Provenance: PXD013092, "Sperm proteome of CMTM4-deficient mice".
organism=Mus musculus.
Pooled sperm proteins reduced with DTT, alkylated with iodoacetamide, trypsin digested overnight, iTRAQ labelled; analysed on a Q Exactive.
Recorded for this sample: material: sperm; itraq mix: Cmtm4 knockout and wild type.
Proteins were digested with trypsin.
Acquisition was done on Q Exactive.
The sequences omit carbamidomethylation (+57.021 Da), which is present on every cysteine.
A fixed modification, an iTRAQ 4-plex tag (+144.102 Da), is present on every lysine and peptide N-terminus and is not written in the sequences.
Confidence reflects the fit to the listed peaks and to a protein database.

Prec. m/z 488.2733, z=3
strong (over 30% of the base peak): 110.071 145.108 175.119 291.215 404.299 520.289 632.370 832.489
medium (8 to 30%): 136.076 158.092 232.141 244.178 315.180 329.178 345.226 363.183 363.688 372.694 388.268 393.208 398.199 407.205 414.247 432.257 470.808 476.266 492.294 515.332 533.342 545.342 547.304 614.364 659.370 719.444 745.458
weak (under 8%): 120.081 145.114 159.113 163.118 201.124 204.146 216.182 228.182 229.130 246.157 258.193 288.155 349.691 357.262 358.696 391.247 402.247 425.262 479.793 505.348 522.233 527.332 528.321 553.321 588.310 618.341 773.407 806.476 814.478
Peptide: VFEHSSVELK
Match confidence: 0.99
Modified residues: only the fixed ones
Calculated mass: 1461.8071 Da
Precursor error: -6.2 ppm
Cleavages seen: 8 of 9
Protein match: S-formylglutathione hydrolase (Esd, Q9R0P3)
Residues: 18-27
Protein's organism: Mus musculus
Fragment annotation: immonium H = 110.07 | immonium F = 120.08 | tag ion = 145.11 | a1 = 216.18 | b1 = 244.18 | y1 = 291.22 | y7+++ = 315.18 | b4++ = 329.18 | b5-H2O++ = 363.69 | b5++ = 372.69 | b2 = 391.25 | y2 = 404.30 | b6-H2O++ = 407.21 | a3 = 492.29 | y3-H2O = 515.33 | b3 = 520.29 | y3 = 533.34 | y5 = 719.44 | y6 = 806.48